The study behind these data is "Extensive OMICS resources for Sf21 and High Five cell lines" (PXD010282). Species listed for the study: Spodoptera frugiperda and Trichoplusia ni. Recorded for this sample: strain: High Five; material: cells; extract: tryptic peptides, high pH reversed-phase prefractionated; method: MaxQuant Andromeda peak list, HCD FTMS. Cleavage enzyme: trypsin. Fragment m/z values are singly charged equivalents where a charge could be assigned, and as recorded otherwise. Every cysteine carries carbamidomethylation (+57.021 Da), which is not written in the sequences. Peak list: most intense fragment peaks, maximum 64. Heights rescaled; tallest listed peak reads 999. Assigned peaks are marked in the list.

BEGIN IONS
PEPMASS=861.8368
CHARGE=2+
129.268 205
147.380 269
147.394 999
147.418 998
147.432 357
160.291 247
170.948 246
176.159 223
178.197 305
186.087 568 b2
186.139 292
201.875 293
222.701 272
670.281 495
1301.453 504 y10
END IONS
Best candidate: GQVHDDMDCSHYMK
Est. probability: 60%
Lower-ranked matches: none